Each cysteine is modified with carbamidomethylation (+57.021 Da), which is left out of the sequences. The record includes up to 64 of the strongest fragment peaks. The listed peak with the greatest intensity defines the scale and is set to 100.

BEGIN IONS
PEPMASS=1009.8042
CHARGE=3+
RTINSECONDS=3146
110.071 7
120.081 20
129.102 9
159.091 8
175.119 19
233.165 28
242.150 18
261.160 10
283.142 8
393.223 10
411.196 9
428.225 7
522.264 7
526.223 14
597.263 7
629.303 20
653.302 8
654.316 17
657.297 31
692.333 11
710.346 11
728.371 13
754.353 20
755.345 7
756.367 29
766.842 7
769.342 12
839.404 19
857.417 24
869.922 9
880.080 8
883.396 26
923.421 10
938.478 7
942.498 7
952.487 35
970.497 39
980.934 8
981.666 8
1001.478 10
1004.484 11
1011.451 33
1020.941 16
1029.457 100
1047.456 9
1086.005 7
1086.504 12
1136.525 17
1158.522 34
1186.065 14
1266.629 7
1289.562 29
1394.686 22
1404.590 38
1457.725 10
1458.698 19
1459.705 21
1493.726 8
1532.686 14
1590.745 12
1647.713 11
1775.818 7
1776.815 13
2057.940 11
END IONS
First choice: FLSN(+0.98)GHVTIPGQQDKDMFQETMEAFR
Confidence: 95%
Molecular formula: C132H199N35O43S2
Explained intensity: 73%
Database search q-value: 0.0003
From protein: Myosin-9 (MYH9, F1MQ37)
Location: 302-327
Neutral mass: 3026.391 Da
Order not fixed by the main ion series: F1-L2, S3-H6, G11-Q13, A24-F25
Annotation:
m/z 110.071: immonium H
m/z 120.081: immonium F
m/z 175.119: y1
m/z 233.165: a2
m/z 261.160: b2
m/z 283.142: internal PGQ
m/z 393.223: y3
m/z 411.196: internal PGQQ
m/z 522.264: y4
m/z 526.223: internal PGQQD
m/z 629.303: a6
m/z 653.302: y5
m/z 654.316: internal PGQQDK
m/z 657.297: b6
m/z 728.371: a7
m/z 754.353: y6
m/z 756.367: b7
m/z 766.842: y12^2
m/z 839.404: b8-18
m/z 857.417: b8
m/z 869.922: b16^2
m/z 883.396: y7
m/z 942.498: a9
m/z 952.487: b9-18
m/z 970.497: b9
m/z 980.934: y16^2
m/z 1011.451: y8
m/z 1020.941: y17-17^2
m/z 1029.457: y17^2
m/z 1086.005: y18^2
m/z 1086.504: y18^2+i
m/z 1136.525: y19^2
m/z 1158.522: y9
m/z 1186.065: y20^2
m/z 1289.562: y10
m/z 1404.590: y11
m/z 1532.686: y12
m/z 1647.713: y13

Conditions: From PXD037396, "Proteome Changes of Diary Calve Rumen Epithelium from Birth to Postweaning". organism=Bos taurus. Protein digestion was performed with trypsin. These are HCD spectra acquired on Q Exactive HF.